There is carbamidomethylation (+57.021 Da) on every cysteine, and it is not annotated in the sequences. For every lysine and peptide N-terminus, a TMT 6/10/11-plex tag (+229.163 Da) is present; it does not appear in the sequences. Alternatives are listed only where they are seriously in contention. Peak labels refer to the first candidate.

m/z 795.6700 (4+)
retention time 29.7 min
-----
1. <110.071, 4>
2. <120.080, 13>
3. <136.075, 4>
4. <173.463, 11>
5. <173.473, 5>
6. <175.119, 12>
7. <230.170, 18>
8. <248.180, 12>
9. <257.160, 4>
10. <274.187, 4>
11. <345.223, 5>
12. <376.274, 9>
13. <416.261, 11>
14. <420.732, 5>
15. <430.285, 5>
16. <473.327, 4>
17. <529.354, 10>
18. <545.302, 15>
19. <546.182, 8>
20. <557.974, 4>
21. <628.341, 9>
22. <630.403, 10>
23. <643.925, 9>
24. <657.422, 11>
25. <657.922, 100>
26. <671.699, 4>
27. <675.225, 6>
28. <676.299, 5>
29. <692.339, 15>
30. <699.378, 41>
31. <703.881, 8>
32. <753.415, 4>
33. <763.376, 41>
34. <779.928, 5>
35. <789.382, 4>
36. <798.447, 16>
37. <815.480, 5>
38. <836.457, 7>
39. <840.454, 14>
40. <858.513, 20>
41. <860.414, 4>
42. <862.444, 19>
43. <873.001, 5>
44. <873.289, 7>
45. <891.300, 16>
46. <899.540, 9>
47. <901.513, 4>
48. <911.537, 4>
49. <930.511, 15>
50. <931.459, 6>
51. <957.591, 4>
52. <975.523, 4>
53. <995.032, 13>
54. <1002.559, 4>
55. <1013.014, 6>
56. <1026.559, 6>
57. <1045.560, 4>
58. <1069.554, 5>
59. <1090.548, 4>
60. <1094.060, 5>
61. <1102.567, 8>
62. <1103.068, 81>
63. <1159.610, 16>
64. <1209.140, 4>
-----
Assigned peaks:
y1	175.119
intact tag	230.170
y2-NH3	257.160
y2	274.187
y3	345.223
y4	416.261
b2	430.285
b3	529.354
y5	545.302
internal PW(diox)DD	546.182
y6-CH4SO	628.341
b4	630.403
b8 2+	657.922
internal PW(diox)DDE	675.225
y6	692.339
y7-CH4SO	699.378
y7	763.376
y8-CH4SO	798.447
b10 2+	815.480
b6	858.513
y8	862.444
b11 2+	873.001
b12 2+	930.511
y9	975.523
b13 2+	995.032
y10-CH4SO	1026.559
b14 2+	1045.560
y10	1090.548
b15-H2O 2+	1094.060
b15 2+	1103.068
b16 2+	1159.610
b17 2+	1209.140
Peptide candidates: {"SLVTLDVKPW(diox)DDETDLVAM(ox)EAAVR": "85%"}
Mods: dioxidation on W10 and oxidation on M19
Chemical formula: C133[13C]8H229N31[15N]2O47S
Theoretical neutral mass: 3178.6473 Da
Explained intensity: 71%
Backbone bonds with an ion: 19 of 23
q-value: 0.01
Observed mass: 3178.651 Da
Residues whose order the peaks leave open: S1-L2, L5-D6, V7-K8, P9-W10

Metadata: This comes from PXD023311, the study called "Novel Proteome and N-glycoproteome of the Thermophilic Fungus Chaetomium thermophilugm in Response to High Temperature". The analysed material came from Thermochaetoides thermophila. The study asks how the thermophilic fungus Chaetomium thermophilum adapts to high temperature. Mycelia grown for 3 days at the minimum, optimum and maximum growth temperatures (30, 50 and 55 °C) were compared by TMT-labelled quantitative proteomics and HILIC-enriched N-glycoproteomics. The sample: strain: CGMCC 3.17990; material: mycelium; medium: CCM medium; time: 3 days growth; temperature: 30, 50 and 55 °C mixed in one TMT set; fraction: 15. The protease used was trypsin. Instrument: Q Exactive Plus; fragmentation: HCD.